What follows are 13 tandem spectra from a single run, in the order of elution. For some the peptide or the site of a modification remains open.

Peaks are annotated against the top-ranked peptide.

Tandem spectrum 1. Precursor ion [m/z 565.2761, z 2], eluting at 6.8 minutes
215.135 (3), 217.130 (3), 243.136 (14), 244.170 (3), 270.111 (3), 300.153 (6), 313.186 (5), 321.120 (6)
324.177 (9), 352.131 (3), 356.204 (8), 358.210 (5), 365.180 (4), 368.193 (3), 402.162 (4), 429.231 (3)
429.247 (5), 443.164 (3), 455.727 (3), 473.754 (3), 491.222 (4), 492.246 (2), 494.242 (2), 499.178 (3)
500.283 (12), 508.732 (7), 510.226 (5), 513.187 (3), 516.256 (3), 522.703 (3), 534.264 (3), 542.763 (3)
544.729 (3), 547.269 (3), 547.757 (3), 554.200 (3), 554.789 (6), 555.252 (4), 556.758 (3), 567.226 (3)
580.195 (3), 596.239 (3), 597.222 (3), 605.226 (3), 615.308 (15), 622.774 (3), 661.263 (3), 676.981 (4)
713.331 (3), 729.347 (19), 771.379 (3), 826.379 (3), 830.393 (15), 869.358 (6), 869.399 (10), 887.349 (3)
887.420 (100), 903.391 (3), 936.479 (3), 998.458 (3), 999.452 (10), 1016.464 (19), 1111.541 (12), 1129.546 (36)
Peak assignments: y2 +PK (244.170) | y3 +N (358.210) | y4 +A (429.247) | y5 +A (500.283) | y6 +D (615.308) | y7 +N (729.347) | y7(2+) (365.180) | y8 +T (830.393) | y9 +G (887.420) | y10 +E (1016.464) | y10(2+) (508.732) | b2 +IE (243.136) | b3 +G (300.153) | y9-H2O (869.399) | y10-H2O (998.458) | y10-NH3 (999.452) | b9-NH3 (869.358) | p-NH3(2+) (556.758) | p (1129.546) | int EGTN (402.162)
Putative peptide: IEGTNDAANPK
Certainty: almost certain, 99%
Residues the ladder does not order: P10-K11

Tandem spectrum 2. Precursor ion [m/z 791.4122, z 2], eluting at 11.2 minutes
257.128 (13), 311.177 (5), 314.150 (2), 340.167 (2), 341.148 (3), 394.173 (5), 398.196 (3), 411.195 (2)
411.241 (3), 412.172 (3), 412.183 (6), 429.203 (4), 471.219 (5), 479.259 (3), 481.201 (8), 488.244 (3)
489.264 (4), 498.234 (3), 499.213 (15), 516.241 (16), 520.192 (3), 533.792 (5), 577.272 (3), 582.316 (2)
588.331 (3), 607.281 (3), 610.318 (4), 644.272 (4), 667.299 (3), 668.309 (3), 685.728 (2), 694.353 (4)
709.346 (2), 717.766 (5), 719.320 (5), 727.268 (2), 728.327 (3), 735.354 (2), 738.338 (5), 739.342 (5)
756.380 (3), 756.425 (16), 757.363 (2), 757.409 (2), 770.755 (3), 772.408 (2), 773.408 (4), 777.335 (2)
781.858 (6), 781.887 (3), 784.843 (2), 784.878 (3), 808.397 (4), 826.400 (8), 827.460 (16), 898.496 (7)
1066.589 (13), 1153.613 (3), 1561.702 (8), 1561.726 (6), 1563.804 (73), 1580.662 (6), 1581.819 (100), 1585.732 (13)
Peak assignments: y4 (489.264) | y5 +V (588.331) | y7 +PA (756.425) | y8 +A (827.460) | y9 +A (898.496) | y11 +PA (1066.589) | y11(2+) (533.792) | y12 +S (1153.613) | b2 +QQ (257.128) | b4 +TA (429.203) | b5 +S (516.241) | b9 (826.400) | b3-H2O (340.167) | b3-NH3 (341.148) | b4-H2O (411.195) | b4-NH3 (412.183) | b5-H2O (498.234) | b5-NH3 (499.213) | b7-NH3 (667.299) | b8-NH3 (738.338) | b9-H2O (808.397) | a5 (488.244) | p (1581.819) | int PAAAPA (479.259) | int PAVDQV (610.318)
Putative peptide: QQTASPAAAPAVDQVK
Certainty: almost certain, 99%
Residues the ladder does not order: T3-A4, P6-A7, P10-A11, D13-K16

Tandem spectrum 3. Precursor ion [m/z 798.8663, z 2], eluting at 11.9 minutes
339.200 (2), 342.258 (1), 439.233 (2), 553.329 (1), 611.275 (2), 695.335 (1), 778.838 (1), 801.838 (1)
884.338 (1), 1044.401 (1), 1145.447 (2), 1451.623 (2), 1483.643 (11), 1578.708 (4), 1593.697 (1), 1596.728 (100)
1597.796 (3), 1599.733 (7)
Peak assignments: y5 (611.275) | y9 (1044.401) | y10 +T (1145.447) | y13 +PIQ (1483.643) | b5 (553.329) | p (1596.728)
Putative peptide: IPIQTC[Carbamidomethyl]GTN[Deamidated]GDYTR
Certainty: highly likely, 85%
Residues the ladder does not order: P2-Q4, C6-N9, G10-R14

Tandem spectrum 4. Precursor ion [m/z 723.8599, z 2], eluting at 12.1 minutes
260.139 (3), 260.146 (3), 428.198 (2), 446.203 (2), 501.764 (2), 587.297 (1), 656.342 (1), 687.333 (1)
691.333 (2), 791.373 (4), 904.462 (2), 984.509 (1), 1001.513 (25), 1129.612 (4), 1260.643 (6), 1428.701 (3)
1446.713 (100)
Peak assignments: y7 (791.373) | y8 +L (904.462) | y9 +P (1001.513) | y10 +K (1129.612) | y11 +M (1260.643) | b4 (446.203) | b6 +PL (656.342) | b4-H2O (428.198) | p (1446.713)
Putative peptide: ADMKPLTNAAVC[Carbamidomethyl]R
Certainty: highly likely, 90%
Residues the ladder does not order: A1-D2, T7-R13

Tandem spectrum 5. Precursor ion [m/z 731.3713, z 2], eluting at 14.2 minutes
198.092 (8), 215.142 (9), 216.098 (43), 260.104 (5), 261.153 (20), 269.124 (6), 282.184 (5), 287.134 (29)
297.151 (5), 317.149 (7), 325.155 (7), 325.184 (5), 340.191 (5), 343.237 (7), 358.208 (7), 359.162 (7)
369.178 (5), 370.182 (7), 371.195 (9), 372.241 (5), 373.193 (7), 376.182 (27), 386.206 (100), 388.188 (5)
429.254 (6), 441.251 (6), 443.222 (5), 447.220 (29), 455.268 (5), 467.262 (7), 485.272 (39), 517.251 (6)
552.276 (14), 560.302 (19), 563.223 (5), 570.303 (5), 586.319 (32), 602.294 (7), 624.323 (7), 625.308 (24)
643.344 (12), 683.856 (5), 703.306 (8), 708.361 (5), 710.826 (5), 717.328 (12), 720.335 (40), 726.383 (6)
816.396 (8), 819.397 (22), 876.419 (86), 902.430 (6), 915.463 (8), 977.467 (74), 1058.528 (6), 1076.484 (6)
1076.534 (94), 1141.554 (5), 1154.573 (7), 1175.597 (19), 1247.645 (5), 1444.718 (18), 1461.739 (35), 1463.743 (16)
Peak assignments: y2 +NK (261.153) | y3 +N[Deamidated] (376.182) | y4 +A (447.220) | y5 +L (560.302) | y6 +C[Carbamidomethyl] (720.335) | y7 +V (819.397) | y8 +G (876.419) | y9 +T (977.467) | y10 +V (1076.534) | y11 +V (1175.597) | b2 +NT (216.098) | b3 +A (287.134) | b4 +V (386.206) | b5 +V (485.272) | b6 +T (586.319) | b7 +G (643.344) | b9 +VC[Carbamidomethyl] (902.430) | y3-NH3 (359.162) | y6-NH3 (703.306) | y10-H2O (1058.528) | b3-H2O (269.124) | b4-NH3 (369.178) | b5-H2O (467.262) | a4 (358.208) | p (1461.739) | int VC[Carbamidomethyl] (260.104)
Putative peptide: NTAVVTGVC[Carbamidomethyl]LAN[Deamidated]NK
Certainty: highly likely, 85%
Could also be: NTAVVTGVC[Carbamidomethyl]LANN[Deamidated]K (less likely, 10%)
Residues the ladder does not order: N1-T2, N13-K14

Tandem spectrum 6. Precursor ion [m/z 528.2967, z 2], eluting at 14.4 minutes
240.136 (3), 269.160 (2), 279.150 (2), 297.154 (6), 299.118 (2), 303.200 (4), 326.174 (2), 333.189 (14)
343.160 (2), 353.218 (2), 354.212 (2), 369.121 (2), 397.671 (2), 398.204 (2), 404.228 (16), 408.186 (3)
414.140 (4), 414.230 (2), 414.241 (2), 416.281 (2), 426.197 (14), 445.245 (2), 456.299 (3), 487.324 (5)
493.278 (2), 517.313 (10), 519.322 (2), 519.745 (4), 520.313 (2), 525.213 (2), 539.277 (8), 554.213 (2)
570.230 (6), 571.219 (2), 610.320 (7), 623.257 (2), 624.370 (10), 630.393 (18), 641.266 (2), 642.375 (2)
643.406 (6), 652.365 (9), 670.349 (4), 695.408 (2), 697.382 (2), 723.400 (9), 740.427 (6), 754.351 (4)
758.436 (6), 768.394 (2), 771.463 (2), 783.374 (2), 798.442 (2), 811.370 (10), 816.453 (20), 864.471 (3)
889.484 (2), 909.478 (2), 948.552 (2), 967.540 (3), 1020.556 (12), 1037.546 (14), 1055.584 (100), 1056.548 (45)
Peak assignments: y2 +WK (333.189) | y3 +A (404.228) | y4 +L (517.313) | y5 +I (630.393) | y7 +GE (816.453) | b2 +[Glu->pyro-Glu]-EK (240.136) | b3 +G (297.154) | b4 +E (426.197) | b5 +I (539.277) | b6 +L (652.365) | b7 +A (723.400) | b8 +W (909.478) | y7-H2O (798.442) | b3-H2O (279.150) | b4-H2O (408.186) | a3 (269.160) | a4 (398.204) | a6 (624.370) | a7 (695.408) | p (1055.584)
Putative peptide: [Glu->pyro-Glu]-EKGEILAWK
Certainty: more likely than not, 70%

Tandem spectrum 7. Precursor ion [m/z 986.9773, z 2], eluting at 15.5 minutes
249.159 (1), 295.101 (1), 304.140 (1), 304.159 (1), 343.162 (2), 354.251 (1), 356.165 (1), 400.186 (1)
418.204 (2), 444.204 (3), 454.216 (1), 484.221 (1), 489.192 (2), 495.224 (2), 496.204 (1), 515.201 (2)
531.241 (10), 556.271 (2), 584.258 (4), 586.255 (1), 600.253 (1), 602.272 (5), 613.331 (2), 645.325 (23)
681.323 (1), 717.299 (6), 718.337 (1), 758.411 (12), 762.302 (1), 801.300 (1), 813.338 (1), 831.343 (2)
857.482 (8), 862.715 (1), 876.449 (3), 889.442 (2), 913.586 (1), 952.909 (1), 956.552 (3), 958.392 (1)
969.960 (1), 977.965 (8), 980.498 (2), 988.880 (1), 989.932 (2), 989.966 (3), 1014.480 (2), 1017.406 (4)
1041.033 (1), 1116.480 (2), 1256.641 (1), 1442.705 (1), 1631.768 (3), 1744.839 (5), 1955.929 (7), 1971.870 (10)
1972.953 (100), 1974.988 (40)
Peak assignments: y2 +ER (304.159) | y3 +N (418.204) | y5 +LN (645.325) | y6 +I (758.411) | y7 +V (857.482) | y8 +V (956.552) | y12 (1256.641) | y14 +AD (1442.705) | y17 +NTS (1744.839) | b3 +VEN (343.162) | b4 +T (444.204) | b5 +S (531.241) | b6 +A (602.272) | b7 +D (717.299) | b9 +GG (831.343) | b11 +N[Deamidated]A (1017.406) | b12 +V (1116.480) | y3-H2O (400.186) | b6-H2O (584.258) | b9-H2O (813.338) | p-H2O(2+) (977.965) | p (1972.953)
Putative peptide: VENTSADGGN[Deamidated]AVVILNNER
Certainty: highly likely, 95%
Residues the ladder does not order: V1-E2, N10-A11, L15-N16, E18-R19

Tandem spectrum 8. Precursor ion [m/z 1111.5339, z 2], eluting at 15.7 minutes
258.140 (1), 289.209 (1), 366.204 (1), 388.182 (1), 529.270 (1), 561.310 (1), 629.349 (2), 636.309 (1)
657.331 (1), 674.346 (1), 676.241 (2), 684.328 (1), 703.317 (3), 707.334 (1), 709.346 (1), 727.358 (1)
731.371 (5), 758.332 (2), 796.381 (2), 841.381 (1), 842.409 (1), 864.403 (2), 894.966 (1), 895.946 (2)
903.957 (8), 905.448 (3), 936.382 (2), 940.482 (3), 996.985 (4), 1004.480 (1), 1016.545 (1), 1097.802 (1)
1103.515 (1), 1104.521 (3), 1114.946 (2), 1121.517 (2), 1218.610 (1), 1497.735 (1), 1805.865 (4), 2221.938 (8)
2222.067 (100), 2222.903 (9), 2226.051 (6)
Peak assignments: y6 (674.346) | y7 +G (731.371) | y10 +ITA (1016.545) | y12 +N[Deamidated]S (1218.610) | y17(2+) (903.957) | y19(2+) +DA (996.985) | b8 (727.358) | b10 +NY (1004.480) | y6-NH3 (657.331) | y15-NH3(2+) (796.381) | b8-H2O (709.346) | p (2222.067)
Putative peptide: GTADAPTLNYN[Deamidated]SITAGNNGTLR
Certainty: highly likely, 85%
Residues the ladder does not order: G1-A3, D4-A5, P6-L8, N9-Y10, N11-S12, I13-A15, N17-R22

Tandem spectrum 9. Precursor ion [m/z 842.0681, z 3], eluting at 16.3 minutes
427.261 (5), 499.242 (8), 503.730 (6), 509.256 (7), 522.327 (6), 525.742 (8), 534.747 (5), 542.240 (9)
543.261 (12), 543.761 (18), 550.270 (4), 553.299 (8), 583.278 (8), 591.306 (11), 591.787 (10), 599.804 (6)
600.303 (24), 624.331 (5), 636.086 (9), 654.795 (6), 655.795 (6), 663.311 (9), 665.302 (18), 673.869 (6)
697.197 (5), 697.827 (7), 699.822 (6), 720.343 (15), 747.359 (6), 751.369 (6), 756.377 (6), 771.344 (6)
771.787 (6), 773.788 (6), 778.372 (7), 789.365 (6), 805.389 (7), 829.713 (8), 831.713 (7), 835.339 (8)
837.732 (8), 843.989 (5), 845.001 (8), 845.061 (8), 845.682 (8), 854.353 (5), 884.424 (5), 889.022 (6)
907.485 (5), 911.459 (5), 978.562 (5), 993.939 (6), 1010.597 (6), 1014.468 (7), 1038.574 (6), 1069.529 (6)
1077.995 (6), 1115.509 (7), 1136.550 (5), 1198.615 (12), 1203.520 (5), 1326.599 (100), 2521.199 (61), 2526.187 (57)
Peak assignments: y5 (624.331) | y12 (1326.599) | y13(2+) +L (720.343) | y15(2+) +VA (805.389) | b9 (1014.468) | b10(2+) +A (543.261) | b11 +L (1198.615) | b11(2+) (599.804) | y12-H2O(2+) (654.795) | y14-NH3(2+) (747.359) | b9-NH3(2+) (499.242) | b10-NH3(2+) (534.747) | b17-H2O(2+) (884.424)
Putative peptide: GKEENQTQVALPN[Deamidated]GGNFDYNSIK
Certainty: less likely, 30%
Could also be: GKEENQTQVALPNGGN[Deamidated]FDYNSIK (less likely, 25%)

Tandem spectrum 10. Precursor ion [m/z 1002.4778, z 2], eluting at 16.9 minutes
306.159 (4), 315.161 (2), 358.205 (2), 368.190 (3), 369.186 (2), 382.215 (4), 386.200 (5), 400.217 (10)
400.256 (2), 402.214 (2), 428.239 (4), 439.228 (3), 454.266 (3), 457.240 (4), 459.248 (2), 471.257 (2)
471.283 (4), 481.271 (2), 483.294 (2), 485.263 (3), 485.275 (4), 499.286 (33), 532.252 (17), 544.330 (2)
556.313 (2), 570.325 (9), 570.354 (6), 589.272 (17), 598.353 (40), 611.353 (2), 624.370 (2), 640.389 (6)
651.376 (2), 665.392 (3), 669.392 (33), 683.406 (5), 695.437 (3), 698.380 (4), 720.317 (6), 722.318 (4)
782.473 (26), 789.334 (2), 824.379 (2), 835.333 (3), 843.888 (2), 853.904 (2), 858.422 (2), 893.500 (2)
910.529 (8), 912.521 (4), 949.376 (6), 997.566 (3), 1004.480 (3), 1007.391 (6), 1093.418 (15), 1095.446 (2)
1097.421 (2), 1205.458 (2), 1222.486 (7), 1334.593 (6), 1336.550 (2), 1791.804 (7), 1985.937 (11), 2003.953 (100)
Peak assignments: y2 +MR (306.159) | y4 +PE (532.252) | y5 +G (589.272) | y6 +M (720.317) | y7 +D (835.333) | y9 +GN[Deamidated] (1007.391) | y11 +QS (1222.486) | y16(2+) (824.379) | y18 +SG (1791.804) | b6 (499.286) | b7 +V (598.353) | b8 +A (669.392) | b9 +L (782.473) | b10 +Q (910.529) | b11 +S (997.566) | y11-NH3 (1205.458) | y17-H2O(2+) (843.888) | b6-H2O (481.271) | b8-H2O (651.376) | b10-NH3 (893.500) | p (2003.953) | int LQSG (386.200) | int ALQS (400.217)
Putative peptide: LVSGAAVALQSGN[Deamidated]DMGPEMR
Certainty: more likely than not, 80%

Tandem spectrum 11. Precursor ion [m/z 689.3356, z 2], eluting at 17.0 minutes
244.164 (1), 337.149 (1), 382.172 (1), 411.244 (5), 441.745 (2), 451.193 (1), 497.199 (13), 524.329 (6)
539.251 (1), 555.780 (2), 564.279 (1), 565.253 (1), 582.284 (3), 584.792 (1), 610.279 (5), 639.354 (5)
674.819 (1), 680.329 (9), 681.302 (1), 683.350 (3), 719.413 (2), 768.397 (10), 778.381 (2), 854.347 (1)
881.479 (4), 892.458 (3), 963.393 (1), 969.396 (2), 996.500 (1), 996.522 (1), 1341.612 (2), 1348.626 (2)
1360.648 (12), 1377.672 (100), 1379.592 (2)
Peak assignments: y3 +HVR (411.244) | y4 +L (524.329) | y5 +D (639.354) | y6 +E (768.397) | y7 +I (881.479) | y8 +D (996.500) | y9(2+) +N (555.780) | b4 (382.172) | b5 +D (497.199) | b6 +I (610.279) | b8 +ED (854.347) | a6 (582.284) | p-H2O(2+) (680.329) | p (1377.672)
Putative peptide: LN[Ammonia-loss]GNDIEDLHVR
Certainty: less likely, 35%

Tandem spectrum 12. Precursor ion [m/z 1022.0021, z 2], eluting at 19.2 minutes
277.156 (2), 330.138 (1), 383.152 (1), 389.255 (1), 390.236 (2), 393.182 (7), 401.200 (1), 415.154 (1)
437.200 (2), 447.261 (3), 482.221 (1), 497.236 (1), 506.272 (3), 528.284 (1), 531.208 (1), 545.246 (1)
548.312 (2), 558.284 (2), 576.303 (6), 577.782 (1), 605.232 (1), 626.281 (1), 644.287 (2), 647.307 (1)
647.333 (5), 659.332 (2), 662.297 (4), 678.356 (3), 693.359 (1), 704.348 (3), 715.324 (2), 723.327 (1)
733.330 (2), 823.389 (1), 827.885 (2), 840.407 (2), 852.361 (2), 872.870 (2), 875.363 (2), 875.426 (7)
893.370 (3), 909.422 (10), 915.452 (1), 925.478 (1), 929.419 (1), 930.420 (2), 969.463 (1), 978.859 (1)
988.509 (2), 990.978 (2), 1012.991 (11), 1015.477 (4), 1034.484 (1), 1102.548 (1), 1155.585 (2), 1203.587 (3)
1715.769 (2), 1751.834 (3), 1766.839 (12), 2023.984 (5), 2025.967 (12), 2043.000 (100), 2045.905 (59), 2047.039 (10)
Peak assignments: y6 (704.348) | y8 +GN (875.426) | y9 +L (988.509) | y10 +N (1102.548) | y11 +T (1203.587) | y16 (1766.839) | b2 +YL (277.156) | b3 +L (390.236) | b4 +G (447.261) | b5 +E (576.303) | b7 +TY (840.407) | b5-H2O (558.284) | b6-H2O (659.332) | a5 (548.312) | p-H2O(2+) (1012.991) | p (2043.000)
Putative peptide: YLLGETYTNLGNTDEAIR
Certainty: almost certain, 99%
Residues the ladder does not order: Y1-L2, T6-Y7, G11-N12, T13-R18

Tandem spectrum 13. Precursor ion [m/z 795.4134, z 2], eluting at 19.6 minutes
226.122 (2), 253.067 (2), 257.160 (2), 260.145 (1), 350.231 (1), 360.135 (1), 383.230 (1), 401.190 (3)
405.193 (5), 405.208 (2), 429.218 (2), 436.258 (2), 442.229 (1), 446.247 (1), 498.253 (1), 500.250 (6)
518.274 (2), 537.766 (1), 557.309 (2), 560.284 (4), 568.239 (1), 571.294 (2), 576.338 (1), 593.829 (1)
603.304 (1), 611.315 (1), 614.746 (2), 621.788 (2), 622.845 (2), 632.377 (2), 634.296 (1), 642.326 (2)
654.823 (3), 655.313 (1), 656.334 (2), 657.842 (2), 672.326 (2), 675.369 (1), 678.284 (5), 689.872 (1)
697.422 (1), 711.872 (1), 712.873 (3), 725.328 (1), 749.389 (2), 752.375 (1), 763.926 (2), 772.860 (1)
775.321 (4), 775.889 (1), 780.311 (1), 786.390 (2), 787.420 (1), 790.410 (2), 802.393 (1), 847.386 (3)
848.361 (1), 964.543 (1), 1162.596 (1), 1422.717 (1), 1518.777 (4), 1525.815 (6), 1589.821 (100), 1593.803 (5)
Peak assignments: y3 +EEK (405.193) | y4 +I (518.274) | y11(2+) (654.823) | y13 +PI (1518.777) | b4 (429.218) | b5 +A (500.250) | b6 +A (571.294) | p-H2O(2+) (786.390) | p (1589.821)
Putative peptide: APIM[Oxidation]AAGW[Dioxidation]ILIEEK
Certainty: less likely, 30%

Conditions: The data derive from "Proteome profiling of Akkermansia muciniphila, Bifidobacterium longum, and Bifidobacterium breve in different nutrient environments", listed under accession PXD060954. Sample organism: Akkermansia muciniphila ATCC BAA-835. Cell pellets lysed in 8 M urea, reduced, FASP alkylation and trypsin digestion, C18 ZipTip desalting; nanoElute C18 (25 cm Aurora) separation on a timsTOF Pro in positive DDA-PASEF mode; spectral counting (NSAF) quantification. The sample: strain: ATCC BAA-835; treatment: monoculture; medium: BHI base medium; material: cell pellet; time: 24 h. The proteins were cleaved with trypsin. Spectra were acquired on timsTOF Pro.